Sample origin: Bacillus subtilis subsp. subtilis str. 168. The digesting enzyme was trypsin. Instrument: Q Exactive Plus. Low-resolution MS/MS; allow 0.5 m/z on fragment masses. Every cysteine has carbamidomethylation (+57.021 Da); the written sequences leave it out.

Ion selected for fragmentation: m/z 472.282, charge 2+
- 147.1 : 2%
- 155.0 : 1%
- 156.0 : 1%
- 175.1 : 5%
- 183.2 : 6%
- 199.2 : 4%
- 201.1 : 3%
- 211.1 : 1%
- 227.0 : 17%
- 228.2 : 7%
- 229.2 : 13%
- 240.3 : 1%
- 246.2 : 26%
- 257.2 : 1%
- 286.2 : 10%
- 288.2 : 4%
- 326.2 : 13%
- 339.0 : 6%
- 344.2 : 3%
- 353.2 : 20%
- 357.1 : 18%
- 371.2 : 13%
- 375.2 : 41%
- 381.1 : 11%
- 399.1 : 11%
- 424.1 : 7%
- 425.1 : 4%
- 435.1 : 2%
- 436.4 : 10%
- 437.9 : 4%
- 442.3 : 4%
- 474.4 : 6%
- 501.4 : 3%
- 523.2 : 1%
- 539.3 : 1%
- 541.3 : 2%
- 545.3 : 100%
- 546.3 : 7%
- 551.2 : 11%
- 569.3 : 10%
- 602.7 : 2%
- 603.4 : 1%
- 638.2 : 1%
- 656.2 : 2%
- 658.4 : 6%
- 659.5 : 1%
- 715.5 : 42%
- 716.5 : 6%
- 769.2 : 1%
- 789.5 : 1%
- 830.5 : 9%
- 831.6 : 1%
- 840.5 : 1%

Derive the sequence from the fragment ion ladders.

A neutral mass of 942.549 Da follows from the precursor at m/z 472.282 with charge 2+.

y series, read from the C-terminus, beginning at water plus a proton (19.018):
y1 175.1: +156.1 = R
y2 288.2: +113.1 = L/I
y3 375.2: +87.0 = S
y4 474.4: +99.2 = V
y5 545.3: +70.9 = A
y6 658.4: +113.1 = L/I
y7 715.5: +57.1 = G
y8 830.5: +115.0 = D
From the last y ion up to MH+: 113.1 = L/I

We read the b series from the N-terminus, starting from a proton (1.007):
b2 229.2: +228.2 = a gap (could be D + L/I, or E + V, or M + P, or N + N, in either order)
b3 286.2: +57.0 = G
b4 399.1: +112.9 = L/I
b6 569.3: +170.2 = a gap (could be A + V, or G + L/I, in either order)
From the final b ion to the whole peptide (MH+ minus water): 356.2 = a gap of unknown composition

The matched peptide reads IDGLAVSLR and has a calculated mass of 942.550 Da. Caveat: nothing in these steps tells L from I.

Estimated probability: 99%
Annotation:
545.3: y5
715.5: y7
375.2: y3
357.1: y3-H2O
229.2: b2
399.1: b4
569.3: b6
286.2: b3
830.5: y8
546.3: y5 13C
658.4: y6
474.4: y4
716.5: y7 13C
175.1: y1
288.2: y2
442.3: a5
201.1: a2
541.3: a6
659.5: y6 13C
831.6: y8 13C